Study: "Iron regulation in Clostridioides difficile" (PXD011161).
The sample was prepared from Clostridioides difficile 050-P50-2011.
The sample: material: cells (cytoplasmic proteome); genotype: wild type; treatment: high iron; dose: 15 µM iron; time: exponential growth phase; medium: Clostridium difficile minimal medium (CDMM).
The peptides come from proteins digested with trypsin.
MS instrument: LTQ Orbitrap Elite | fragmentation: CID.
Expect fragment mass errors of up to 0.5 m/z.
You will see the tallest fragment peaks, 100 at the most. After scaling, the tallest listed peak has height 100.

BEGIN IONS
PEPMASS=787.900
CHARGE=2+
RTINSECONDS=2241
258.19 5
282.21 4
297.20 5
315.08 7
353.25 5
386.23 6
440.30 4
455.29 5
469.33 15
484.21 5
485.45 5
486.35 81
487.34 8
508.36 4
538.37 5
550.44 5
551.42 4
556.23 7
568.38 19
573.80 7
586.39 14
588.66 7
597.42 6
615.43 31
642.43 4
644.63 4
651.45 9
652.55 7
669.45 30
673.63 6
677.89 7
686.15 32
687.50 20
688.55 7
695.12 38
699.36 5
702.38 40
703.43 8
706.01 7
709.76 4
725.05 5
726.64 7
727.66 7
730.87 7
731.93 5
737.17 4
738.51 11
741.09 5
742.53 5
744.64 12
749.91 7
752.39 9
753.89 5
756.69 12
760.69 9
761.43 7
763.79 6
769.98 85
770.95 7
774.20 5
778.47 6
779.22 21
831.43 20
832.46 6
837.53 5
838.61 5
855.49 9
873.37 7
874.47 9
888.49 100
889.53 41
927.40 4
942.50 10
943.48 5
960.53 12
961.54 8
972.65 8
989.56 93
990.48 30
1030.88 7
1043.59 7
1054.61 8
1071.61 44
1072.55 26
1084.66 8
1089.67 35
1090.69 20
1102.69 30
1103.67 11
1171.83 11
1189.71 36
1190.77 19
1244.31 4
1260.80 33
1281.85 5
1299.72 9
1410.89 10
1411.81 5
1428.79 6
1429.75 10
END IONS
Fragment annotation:
y4	486.35
y5 +E	615.43
y6 +S	702.38
y7 +E	831.43
y8 +G	888.49
y9 +T	989.56
y10 +L	1102.69
y11 +S	1189.71
y12 +A	1260.80
y13 2+ +Q	695.12
y14 2+ +S	738.51
b4	386.23
b6 +SL	586.39
b7 +T	687.50
b10 +GES	960.53
b11 +E	1089.67
b13 +PI	1299.72
b14 +E	1428.79
y2-H2O	258.19
y4-NH3	469.33
y5-H2O	597.42
y10-H2O	1084.66
b3-H2O	297.20
b5-H2O	455.29
b6-H2O	568.38
b7-H2O	669.45
b9-H2O	855.49
b10-H2O	942.50
b11-H2O	1071.61
precursor-H2O 2+	779.22
y4 M+1	487.34
b7 M+1	688.55
y6 M+1	703.43
y7 M+1	832.46
y8 M+1	889.53
b10 M+1	961.54
y9 M+1	990.48
b11 M+1	1090.69
y10 M+1	1103.67
y11 M+1	1190.77
ID: VSQASLTGESEPIEK (99%)
PTMs: none | Elemental formula: C66H111N17O27 | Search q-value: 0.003 | Neutral mass: 1573.785 Da | Peptide ends: one end was not made by the enzyme